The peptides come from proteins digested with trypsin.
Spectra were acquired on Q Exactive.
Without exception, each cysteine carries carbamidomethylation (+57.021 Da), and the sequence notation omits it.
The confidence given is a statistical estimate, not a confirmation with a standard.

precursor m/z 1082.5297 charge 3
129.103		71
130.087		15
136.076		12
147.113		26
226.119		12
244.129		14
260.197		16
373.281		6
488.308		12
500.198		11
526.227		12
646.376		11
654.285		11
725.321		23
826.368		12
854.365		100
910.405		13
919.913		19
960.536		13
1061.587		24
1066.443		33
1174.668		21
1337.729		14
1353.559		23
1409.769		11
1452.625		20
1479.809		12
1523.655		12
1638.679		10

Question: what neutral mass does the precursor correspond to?
Applying (m/z − 1.00728) × 3 yields 3244.567 Da.

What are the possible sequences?
(-17.03)-QREEQAEPDGTEVADKAAYLTSLNSADLLK
Estimated confidence: very strong

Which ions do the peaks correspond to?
{"129.103": "y1-H2O", "130.087": "y1-NH3", "136.076": "Imm-Y", "147.113": "y1", "244.129": "DK internal", "260.197": "y2", "373.281": "y3", "488.308": "y4", "500.198": "PDGTE internal", "526.227": "b4", "646.376": "y6", "654.285": "b5", "725.321": "b6", "826.368": "a7", "854.365": "b7", "910.405": "b17-H2O++", "960.536": "y9", "1061.587": "y10", "1066.443": "b9", "1174.668": "y11", "1337.729": "y12", "1353.559": "b12", "1452.625": "b13", "1479.809": "y14", "1523.655": "b14", "1638.679": "b15"}

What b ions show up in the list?
b4, b5, b6, b7, b9, b12, b13, b14 and b15.

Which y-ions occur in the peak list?
y1, y2, y3, y4, y6, y9, y10, y11, y12 and y14.

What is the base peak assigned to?
It is b7 at m/z 854.365: the first 7 residues (QREEQAE), charge 1+.